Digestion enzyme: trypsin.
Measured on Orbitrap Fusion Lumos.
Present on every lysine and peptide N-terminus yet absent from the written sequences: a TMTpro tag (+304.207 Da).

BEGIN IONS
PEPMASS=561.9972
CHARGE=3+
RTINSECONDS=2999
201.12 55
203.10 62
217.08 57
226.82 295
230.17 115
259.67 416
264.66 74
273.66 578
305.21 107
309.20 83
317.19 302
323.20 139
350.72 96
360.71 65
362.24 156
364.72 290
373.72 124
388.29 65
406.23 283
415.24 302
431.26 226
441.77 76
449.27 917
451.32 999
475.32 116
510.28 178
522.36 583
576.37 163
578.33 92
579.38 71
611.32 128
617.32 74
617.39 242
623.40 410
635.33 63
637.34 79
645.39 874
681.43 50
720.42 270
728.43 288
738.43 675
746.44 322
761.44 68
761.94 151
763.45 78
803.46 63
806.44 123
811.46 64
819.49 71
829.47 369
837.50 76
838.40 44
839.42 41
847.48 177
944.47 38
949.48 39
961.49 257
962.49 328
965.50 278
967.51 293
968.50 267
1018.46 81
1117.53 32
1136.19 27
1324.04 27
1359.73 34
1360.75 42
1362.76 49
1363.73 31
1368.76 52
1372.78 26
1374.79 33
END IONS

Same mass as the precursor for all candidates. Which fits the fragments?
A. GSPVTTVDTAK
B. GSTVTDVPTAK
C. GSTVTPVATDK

The answer is A. Series b and y, matched ions: 10 for A, 5 for B and 6 for C.

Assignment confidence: near certain
Fragment annotation: 201.12 [internal VT], 203.10 [internal TT], 217.08 [internal DT], 305.21 [whole tag], 360.71 [y4-H2O^2+], 362.24 [b1], 431.26 [b2-H2O], 449.27 [b2], 451.32 [y1], 522.36 [y2], 617.39 [a4], 623.40 [y3], 645.39 [b4], 720.42 [y4-H2O], 728.43 [b5-H2O], 738.43 [y4], 746.44 [b5], 819.49 [y5-H2O], 829.47 [b6-H2O], 837.50 [y5], 847.48 [b6]